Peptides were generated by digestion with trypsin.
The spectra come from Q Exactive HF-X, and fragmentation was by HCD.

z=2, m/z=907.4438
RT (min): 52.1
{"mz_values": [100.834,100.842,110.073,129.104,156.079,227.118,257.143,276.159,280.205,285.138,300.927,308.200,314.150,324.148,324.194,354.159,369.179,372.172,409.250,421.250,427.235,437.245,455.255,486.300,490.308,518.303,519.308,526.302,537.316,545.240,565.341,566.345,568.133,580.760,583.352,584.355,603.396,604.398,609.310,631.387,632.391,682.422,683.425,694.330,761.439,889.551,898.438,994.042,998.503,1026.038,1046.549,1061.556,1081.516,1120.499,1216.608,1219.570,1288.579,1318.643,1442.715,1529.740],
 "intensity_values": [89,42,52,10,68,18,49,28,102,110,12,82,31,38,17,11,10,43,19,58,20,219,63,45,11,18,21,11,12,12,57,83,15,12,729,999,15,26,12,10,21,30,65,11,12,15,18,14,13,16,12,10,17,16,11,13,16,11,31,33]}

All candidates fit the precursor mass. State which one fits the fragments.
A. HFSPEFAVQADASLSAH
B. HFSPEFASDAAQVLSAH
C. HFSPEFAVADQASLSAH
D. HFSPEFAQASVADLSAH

The answer is B. Count the b and y ions that match: 11 for A, 15 for B, 11 for C and 11 for D.

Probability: 0.99
Annotated peaks: 156.079 (y1) | 227.118 (y2) | 314.150 (y3) | 427.235 (y4) | 526.302 (y5) | 998.503 (y10) | 1216.608 (y12) | 1442.715 (y14) | 1529.740 (y15) | 285.138 (b2) | 372.172 (b3) | 545.240 (b10++) | 580.760 (b11++) | 1288.579 (b12) | 694.330 (b13++) | 354.159 (b3-H2O) | 257.143 (a2) | 898.438 (precursor-H2O++) | 110.073 (Imm-H)